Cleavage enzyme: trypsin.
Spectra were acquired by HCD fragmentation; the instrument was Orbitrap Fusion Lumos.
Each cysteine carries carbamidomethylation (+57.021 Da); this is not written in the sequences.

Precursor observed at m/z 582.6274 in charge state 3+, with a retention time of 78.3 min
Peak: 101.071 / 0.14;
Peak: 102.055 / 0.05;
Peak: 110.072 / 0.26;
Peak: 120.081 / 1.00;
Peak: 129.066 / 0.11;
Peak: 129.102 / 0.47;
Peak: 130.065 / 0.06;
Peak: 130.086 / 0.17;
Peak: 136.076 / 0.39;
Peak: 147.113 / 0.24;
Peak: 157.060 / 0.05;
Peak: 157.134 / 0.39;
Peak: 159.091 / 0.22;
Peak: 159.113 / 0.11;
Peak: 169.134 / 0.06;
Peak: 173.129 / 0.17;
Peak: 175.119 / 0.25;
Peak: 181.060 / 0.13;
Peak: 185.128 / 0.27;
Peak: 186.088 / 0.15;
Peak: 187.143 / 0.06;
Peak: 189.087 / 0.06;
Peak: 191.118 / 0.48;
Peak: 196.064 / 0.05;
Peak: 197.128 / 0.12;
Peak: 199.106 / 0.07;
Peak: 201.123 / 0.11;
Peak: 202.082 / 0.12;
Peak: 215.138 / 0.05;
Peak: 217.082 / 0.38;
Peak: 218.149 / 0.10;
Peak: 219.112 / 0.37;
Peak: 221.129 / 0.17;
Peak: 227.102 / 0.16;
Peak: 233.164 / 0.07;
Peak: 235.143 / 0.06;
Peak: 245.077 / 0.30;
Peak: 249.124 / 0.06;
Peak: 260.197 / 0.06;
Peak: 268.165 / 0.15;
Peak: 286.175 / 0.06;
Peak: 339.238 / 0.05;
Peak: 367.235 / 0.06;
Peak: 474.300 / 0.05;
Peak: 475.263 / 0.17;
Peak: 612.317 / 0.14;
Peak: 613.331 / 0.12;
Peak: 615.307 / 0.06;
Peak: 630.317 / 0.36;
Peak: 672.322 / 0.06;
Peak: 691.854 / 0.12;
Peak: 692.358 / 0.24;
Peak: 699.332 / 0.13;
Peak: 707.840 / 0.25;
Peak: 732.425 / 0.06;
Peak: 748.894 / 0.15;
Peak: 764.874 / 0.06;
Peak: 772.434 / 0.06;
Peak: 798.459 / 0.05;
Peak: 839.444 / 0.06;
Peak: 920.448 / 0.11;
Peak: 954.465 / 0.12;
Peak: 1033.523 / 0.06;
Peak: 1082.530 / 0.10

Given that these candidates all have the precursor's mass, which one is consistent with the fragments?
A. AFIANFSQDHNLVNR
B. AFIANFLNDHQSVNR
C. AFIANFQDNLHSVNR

AFIANFQDNLHSVNR, option C.

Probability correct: 99%
Assigned peaks: 175.119 = y1 | 475.263 = y4 | 612.317 = y5 | 839.444 = y7 | 954.465 = y8 | 1082.530 = y9 | 615.307 = y10++ | 672.322 = y11++ | 707.840 = y12++ | 219.112 = b2 | 699.332 = y12-NH3++ | 191.118 = a2 | 101.071 = Q immonium | 110.072 = H immonium | 120.081 = F immonium